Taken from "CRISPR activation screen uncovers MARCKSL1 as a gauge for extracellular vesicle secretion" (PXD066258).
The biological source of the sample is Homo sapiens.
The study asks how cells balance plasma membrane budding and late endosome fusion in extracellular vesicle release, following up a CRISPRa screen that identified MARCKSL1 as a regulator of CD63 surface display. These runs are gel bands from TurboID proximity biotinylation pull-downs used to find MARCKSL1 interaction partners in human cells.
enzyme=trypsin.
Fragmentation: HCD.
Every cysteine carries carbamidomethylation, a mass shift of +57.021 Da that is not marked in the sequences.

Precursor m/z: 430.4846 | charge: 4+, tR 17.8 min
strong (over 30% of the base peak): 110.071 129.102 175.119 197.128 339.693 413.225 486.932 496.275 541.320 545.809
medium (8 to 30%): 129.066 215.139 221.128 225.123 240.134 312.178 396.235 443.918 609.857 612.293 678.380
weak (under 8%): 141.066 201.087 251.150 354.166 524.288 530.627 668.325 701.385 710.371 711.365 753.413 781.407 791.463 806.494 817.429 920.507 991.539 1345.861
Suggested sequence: ELEEKVAELHKTHR
Probability correct: 99%
Elemental formula: C74H123N23O24 | Intensity explained: 59% | Backbone bonds with an ion: 11 of 13 | Protein match: Band 4.1-like protein 2 (EPB41L2, O43491) | Organism: Homo sapiens | Neutral mass: 1717.909 Da | Order not fixed by the main ion series: L2-E4
Labelled peaks: 175.119 (y1), 312.178 (y2), 413.225 (y3), 541.320 (y4), 678.380 (y5), 339.693 (y5++), 791.463 (y6), 396.235 (y6++), 920.507 (y7), 991.539 (y8), 496.275 (y8++), 545.809 (y9++), 609.857 (y10++), 530.627 (y13+++), 524.288 (y4-NH3), 225.123 (b2-H2O), 354.166 (b3-H2O), 612.293 (b5-NH3), 710.371 (b6-H2O), 781.407 (b7-H2O), 215.139 (a2), 201.087 (AE internal), 251.150 (LH internal), 110.071 (Imm-H)